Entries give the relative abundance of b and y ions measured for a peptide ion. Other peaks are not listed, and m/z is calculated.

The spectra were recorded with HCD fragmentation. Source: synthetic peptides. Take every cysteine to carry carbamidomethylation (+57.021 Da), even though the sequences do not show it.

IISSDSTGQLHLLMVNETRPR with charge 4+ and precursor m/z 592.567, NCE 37
175.119; I=0.24 y(1)
227.175; I=0.44 b(2)
265.164; I=0.17 y(4)++
272.172; I=0.21 y(2)
314.207; I=0.04 b(3)
436.241; I=0.06 y(7)++
455.919; I=0.05 y(11)+++
529.320; I=0.17 y(4)
555.307; I=0.05 y(14)+++
558.303; I=0.30 y(9)++
588.989; I=0.05 y(15)+++
614.845; I=0.41 y(10)++
618.000; I=0.18 y(16)+++
656.342; I=0.06 y(17)+++
683.372; I=0.92 b(13)++
685.353; I=0.05 y(18)+++
739.917; I=0.54 y(12)++
772.406; I=0.12 y(6)
803.946; I=0.17 y(13)++
832.457; I=1.00 y(14)++
882.981; I=0.51 y(15)++
926.497; I=0.69 y(16)++
984.010; I=0.42 y(17)++
1002.515; I=0.06 y(8)
1027.526; I=0.13 y(18)++
1071.042; I=0.11 y(19)++
1115.599; I=0.12 y(9)
1228.683; I=0.05 y(10)

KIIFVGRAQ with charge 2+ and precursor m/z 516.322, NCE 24
147.076; I=0.50 y(1)
242.186; I=0.25 b(2)
355.270; I=0.25 b(3)
431.236; I=0.25 y(4)
530.305; I=0.25 y(5)
677.373; I=0.50 y(6)
790.457; I=1.00 y(7)
903.541; I=0.50 y(8)

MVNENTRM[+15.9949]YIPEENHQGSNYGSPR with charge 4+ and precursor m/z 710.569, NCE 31
175.119; I=0.04 y(1)
231.116; I=0.26 b(2)
272.172; I=0.07 y(2)
345.159; I=0.06 b(3)
359.204; I=0.04 y(3)
416.225; I=0.10 y(4)
449.201; I=0.04 y(12)+++
474.202; I=0.03 b(4)
483.225; I=0.02 y(9)++
492.215; I=0.03 y(13)+++
496.718; I=0.11 b(8)++
524.566; I=0.05 y(14)+++
551.755; I=0.15 y(10)++
578.250; I=0.04 b(9)++
608.776; I=0.10 y(11)++
673.298; I=0.10 y(12)++
683.318; I=0.01 b(11)++
693.331; I=0.06 y(6)
737.819; I=0.06 y(13)++
780.363; I=0.09 y(7)
786.345; I=1.00 y(14)++
789.357; I=0.04 y(20)+++
812.361; I=0.01 b(13)++
827.690; I=0.01 b(21)+++
832.372; I=0.08 y(21)+++
837.385; I=0.61 y(8)
842.887; I=0.03 y(15)++
845.393; I=0.02 b(7)
870.386; I=0.42 y(22)+++
903.409; I=0.11 y(23)+++
924.419; I=0.02 y(16)++
965.444; I=0.34 y(9)
992.429; I=0.05 b(8)
1102.502; I=0.08 y(10)
1126.511; I=0.04 y(19)++
1155.492; I=0.08 b(9)
1216.545; I=0.05 y(11)
1268.576; I=0.03 b(10)
1345.588; I=0.03 y(12)
1571.683; I=0.04 y(14)

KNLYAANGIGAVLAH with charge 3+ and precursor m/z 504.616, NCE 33
156.077; I=1.00 y(1)
220.137; I=0.03 y(4)++
227.114; I=0.45 y(2)
243.145; I=0.03 b(2)
295.668; I=0.01 b(5)++
331.187; I=0.02 b(6)++
340.198; I=0.26 y(3)
340.708; I=0.01 y(7)++
356.229; I=0.06 b(3)
388.208; I=0.05 b(7)++
416.719; I=0.17 b(8)++
439.266; I=0.16 y(4)
510.303; I=0.06 y(5)
519.293; I=0.08 b(4)
567.325; I=0.65 y(6)
590.330; I=0.17 b(5)
661.367; I=0.16 b(6)
680.409; I=0.02 y(7)
737.430; I=0.03 y(8)
775.410; I=0.02 b(7)
832.431; I=0.22 b(8)

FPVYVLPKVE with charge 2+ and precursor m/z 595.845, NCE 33
148.060; I=0.09 y(1)
245.128; I=0.43 b(2)
247.129; I=0.13 y(2)
344.197; I=0.20 b(3)
375.224; I=0.07 y(3)
472.277; I=1.00 y(4)
507.260; I=0.11 b(4)
522.310; I=0.26 y(9)++
585.361; I=0.32 y(5)
606.329; I=0.14 b(5)
684.429; I=0.18 y(6)
719.413; I=0.19 b(6)
847.492; I=0.46 y(7)
946.561; I=0.22 y(8)
1043.614; I=0.06 y(9)

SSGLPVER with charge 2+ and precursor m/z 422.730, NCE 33
175.071; I=0.09 b(2)
175.119; I=0.19 y(1)
232.093; I=0.14 b(3)
250.645; I=0.12 y(4)++
304.162; I=0.04 y(2)
345.177; I=0.01 b(4)
403.230; I=0.05 y(3)
500.283; I=1.00 y(4)
613.367; I=0.04 y(5)
670.388; I=0.30 y(6)
757.420; I=0.03 y(7)

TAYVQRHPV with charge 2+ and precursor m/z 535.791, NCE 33
173.092; I=0.27 b(2)
215.139; I=1.00 y(2)
318.682; I=0.02 y(5)++
336.155; I=0.22 b(3)
352.198; I=0.06 y(3)
368.217; I=0.07 y(6)++
428.725; I=0.09 b(7)++
435.224; I=0.03 b(4)
449.748; I=0.35 y(7)++
477.251; I=0.03 b(8)++
485.267; I=0.16 y(8)++
508.299; I=0.11 y(4)
636.358; I=0.40 y(5)
719.383; I=0.33 b(6)
735.426; I=0.46 y(6)
856.442; I=0.61 b(7)
898.489; I=0.51 y(7)
969.526; I=0.05 y(8)

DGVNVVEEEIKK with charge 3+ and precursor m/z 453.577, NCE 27
147.113; I=0.21 y(1)
173.056; I=0.26 b(2)
272.124; I=0.16 b(3)
275.208; I=0.14 y(2)
323.692; I=0.03 y(5)++
386.167; I=0.11 b(4)
388.213; I=0.11 y(6)++
388.292; I=0.09 y(3)
437.748; I=0.51 y(7)++
485.235; I=0.20 b(5)
487.282; I=0.39 y(8)++
517.334; I=0.12 y(4)
544.303; I=1.00 y(9)++
584.304; I=0.02 b(6)
593.838; I=0.25 y(10)++
622.348; I=0.24 y(11)++
646.377; I=0.31 y(5)
775.420; I=0.78 y(6)
874.488; I=1.00 y(7)
973.556; I=0.08 y(8)
1087.599; I=0.03 y(9)

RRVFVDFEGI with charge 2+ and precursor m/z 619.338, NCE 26
189.123; I=0.04 y(2)
329.711; I=0.02 b(5)++
387.224; I=1.00 b(6)++
460.759; I=0.02 b(7)++
465.234; I=0.05 y(4)
525.280; I=0.21 b(8)++
553.791; I=0.04 b(9)++
773.442; I=0.07 b(6)

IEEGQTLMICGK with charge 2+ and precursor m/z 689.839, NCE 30
147.113; I=0.31 y(1)
204.134; I=0.23 y(2)
243.134; I=1.00 b(2)
364.165; I=0.69 y(3)
372.177; I=0.09 b(3)
477.249; I=0.48 y(4)
608.289; I=0.71 y(5)
658.304; I=0.08 b(6)
721.374; I=0.43 y(6)
822.421; I=0.69 y(7)
1007.501; I=0.64 y(9)
1136.544; I=0.95 y(10)
1265.586; I=0.24 y(11)

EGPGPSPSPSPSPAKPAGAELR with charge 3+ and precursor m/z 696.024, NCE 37
175.119; I=0.08 y(1)
187.071; I=0.02 b(2)
284.124; I=0.01 b(3)
288.203; I=0.21 y(2)
341.146; I=0.01 b(4)
357.201; I=0.09 y(7)++
421.248; I=0.04 y(8)++
438.198; I=0.02 b(5)
488.283; I=0.02 y(4)
505.293; I=0.11 y(10)++
545.304; I=0.10 y(5)
548.809; I=0.03 y(11)++
597.336; I=0.19 y(12)++
616.341; I=0.11 y(6)
640.852; I=0.09 y(13)++
689.378; I=0.25 y(14)++
709.315; I=0.01 b(8)
713.394; I=1.00 y(7)
732.894; I=0.12 y(15)++
781.420; I=0.20 y(16)++
824.936; I=0.06 y(17)++
841.489; I=0.09 y(8)
873.463; I=0.04 y(18)++
901.973; I=0.04 y(19)++
912.526; I=0.06 y(9)
1009.579; I=0.24 y(10)
1096.611; I=0.06 y(11)
1193.664; I=0.19 y(12)
1280.696; I=0.05 y(13)
1377.749; I=0.07 y(14)
1464.781; I=0.02 y(15)
1561.833; I=0.01 y(16)